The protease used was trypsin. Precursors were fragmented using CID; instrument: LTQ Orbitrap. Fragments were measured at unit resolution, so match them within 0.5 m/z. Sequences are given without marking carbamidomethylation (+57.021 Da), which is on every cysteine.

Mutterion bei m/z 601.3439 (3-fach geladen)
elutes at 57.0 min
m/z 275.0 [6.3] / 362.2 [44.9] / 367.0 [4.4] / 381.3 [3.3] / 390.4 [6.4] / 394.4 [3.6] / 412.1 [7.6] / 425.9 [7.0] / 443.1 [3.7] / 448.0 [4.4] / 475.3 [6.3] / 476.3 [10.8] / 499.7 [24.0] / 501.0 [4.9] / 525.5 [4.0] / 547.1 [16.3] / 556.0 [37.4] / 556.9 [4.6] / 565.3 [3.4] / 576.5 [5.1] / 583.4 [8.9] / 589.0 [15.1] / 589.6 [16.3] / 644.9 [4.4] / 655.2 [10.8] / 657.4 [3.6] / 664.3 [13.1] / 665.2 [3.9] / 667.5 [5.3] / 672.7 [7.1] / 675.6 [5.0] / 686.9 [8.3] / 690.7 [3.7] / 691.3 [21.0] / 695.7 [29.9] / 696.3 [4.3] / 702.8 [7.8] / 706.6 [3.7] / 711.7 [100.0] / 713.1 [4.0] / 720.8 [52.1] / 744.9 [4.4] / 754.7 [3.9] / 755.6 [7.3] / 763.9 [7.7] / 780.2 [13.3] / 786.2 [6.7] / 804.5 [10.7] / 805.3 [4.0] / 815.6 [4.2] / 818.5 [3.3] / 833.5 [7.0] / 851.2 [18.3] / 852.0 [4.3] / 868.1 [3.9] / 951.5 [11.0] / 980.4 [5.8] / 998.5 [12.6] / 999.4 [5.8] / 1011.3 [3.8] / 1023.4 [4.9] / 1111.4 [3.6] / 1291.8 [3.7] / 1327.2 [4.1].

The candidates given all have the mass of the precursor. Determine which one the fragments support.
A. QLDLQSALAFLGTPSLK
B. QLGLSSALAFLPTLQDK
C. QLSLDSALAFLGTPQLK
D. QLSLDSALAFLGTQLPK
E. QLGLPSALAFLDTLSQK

QLGLPSALAFLDTLSQK, listed as E.

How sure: 99%
What each peak is:
y2 275.0
y3 362.2
b4 412.1
y4 475.3
y8^2 476.3
b10^2 499.7
b11^2 556.0
b13-H2O^2 655.2
b13^2 664.3
b7 667.5
y13-H2O^2 686.9
y6 691.3
y13^2 695.7
b14-H2O^2 711.7
b14^2 720.8
y7 804.5
y7 M+1 805.3
b9 851.2
b9 M+1 852.0
y8 951.5
b10 998.5
b10 M+1 999.4